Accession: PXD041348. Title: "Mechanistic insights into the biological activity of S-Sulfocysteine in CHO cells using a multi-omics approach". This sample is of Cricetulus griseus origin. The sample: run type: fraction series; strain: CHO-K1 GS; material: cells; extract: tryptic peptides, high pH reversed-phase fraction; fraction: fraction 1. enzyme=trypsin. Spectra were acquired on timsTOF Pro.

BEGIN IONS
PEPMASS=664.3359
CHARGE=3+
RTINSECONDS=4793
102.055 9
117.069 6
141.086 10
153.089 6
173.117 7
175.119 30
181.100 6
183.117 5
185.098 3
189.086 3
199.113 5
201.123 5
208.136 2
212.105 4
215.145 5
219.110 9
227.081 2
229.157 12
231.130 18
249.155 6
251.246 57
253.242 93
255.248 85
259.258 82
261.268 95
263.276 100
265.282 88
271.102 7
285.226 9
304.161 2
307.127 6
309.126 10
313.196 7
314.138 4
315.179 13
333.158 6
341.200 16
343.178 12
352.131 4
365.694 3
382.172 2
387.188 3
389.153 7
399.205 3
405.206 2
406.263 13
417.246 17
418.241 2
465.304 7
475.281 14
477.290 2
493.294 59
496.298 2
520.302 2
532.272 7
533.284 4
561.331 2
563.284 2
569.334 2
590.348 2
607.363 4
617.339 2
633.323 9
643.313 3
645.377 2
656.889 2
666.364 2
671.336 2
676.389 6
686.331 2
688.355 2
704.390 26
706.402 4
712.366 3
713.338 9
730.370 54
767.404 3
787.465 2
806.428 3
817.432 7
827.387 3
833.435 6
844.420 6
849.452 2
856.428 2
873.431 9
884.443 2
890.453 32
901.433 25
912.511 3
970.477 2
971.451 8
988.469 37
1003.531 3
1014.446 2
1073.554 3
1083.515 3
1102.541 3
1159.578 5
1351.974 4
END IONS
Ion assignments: 175.119 is y1+, 304.161 is y2+, 417.246 is y3+, 532.272 is y4+, 633.323 is y5+, 730.370 is y6+, 365.694 is y6++, 844.420 is y7+, 901.433 is y8+, 988.469 is y9+, 406.263 is b1+, 493.294 is b2+, 590.348 is b3+, 704.390 is b4+, 833.435 is b5+, 890.453 is b6+, 1003.531 is b7+, 712.366 is y6-H2O+, 713.338 is y6-NH3+, 827.387 is y7-NH3+, 971.451 is y9-NH3+, 475.281 is b2-H2O+, 873.431 is b6-NH3+, 1073.554 is b8-NH3+, 465.304 is a2+, 387.188 is int. EGLS, 102.055 is imm(E)
Plausible peptides:
* (tmtpro)-TSPNEGLSGNPTDLER: 99%
PTMs: a TMTpro tag on the N-terminus
Precursor mass error: -3.5 ppm
Bond coverage: 15 of 15
Observed mass: 1989.986 Da
Residues the ladder does not order: none